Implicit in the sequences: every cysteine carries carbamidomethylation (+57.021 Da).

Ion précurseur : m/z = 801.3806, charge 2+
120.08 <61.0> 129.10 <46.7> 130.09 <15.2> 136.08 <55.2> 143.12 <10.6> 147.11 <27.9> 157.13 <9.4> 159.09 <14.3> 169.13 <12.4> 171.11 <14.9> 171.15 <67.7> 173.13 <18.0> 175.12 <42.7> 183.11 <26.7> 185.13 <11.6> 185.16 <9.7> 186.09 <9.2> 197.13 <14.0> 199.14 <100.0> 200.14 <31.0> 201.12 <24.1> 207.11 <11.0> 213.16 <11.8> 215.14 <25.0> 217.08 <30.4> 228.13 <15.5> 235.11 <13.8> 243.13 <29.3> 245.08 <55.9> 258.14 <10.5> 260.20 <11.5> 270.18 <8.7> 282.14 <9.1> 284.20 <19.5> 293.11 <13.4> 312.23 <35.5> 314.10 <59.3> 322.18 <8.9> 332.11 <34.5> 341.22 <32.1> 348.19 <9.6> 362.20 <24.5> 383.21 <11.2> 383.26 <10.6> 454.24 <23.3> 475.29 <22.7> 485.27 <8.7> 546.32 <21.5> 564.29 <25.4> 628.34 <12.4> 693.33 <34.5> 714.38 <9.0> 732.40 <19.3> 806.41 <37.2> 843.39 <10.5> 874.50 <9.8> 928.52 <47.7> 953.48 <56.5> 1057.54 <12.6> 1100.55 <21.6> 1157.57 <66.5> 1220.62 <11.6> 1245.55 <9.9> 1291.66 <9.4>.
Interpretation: DESLGFFIENQFR 0.99
Modified residues: none
Formula: C73H104N18O23
Monoisotopic mass: 1600.7522 Da
Precursor error: -3.4 ppm
Bond coverage: 10 of 12
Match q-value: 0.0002
Precursor neutral mass: 1600.747 Da
Fragment ions:
m/z 120.08: imm(F)
m/z 175.12: y1
m/z 217.08: a2
m/z 245.08: b2
m/z 258.14: int SLG
m/z 314.10: b3-H2O
m/z 322.18: y2
m/z 332.11: b3
m/z 564.29: y4
m/z 693.33: y5
m/z 806.41: y6
m/z 953.48: y7
m/z 1100.55: y8
m/z 1157.57: y9

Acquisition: Species sampled: Sus scrofa domesticus. Proteolysis was carried out with trypsin. The spectra come from Q Exactive, and fragmentation was by HCD.